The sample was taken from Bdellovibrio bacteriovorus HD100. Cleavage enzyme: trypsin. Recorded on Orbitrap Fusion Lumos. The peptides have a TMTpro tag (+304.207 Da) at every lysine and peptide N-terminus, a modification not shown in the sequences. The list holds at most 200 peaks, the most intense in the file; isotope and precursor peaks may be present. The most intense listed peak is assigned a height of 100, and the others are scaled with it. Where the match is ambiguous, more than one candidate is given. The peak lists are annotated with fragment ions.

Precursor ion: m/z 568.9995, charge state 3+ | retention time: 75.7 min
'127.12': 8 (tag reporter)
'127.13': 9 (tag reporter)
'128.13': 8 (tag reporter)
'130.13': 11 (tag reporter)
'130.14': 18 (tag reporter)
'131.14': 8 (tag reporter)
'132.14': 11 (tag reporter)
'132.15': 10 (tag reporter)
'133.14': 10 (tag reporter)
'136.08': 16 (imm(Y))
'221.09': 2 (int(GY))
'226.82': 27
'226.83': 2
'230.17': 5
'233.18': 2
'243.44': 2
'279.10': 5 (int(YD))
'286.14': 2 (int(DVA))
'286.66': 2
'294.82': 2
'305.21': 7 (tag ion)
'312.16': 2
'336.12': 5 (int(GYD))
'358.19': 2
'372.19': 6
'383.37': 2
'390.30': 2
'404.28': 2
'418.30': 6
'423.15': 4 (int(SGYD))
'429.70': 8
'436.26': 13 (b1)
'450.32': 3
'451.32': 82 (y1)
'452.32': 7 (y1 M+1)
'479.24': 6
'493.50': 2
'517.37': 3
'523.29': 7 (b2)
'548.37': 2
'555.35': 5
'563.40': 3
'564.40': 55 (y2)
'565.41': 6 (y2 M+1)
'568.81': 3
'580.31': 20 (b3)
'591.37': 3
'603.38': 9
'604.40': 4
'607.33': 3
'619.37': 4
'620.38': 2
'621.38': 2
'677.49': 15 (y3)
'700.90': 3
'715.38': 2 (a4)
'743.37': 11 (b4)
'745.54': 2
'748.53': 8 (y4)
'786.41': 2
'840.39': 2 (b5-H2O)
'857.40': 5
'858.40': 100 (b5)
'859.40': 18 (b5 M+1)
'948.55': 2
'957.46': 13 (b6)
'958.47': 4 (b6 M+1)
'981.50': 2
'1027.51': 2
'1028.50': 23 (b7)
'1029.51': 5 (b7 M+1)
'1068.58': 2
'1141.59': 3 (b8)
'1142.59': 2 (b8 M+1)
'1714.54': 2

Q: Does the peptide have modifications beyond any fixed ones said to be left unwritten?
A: Negative.

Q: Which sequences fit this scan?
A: MSGYDVALIK [secure]

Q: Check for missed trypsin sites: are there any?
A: No, none.

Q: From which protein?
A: imidazole glycerol-phosphate synthase (hisF, Q6MME3), residues 181 to 190.

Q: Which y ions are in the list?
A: y1, y2, y3 and y4.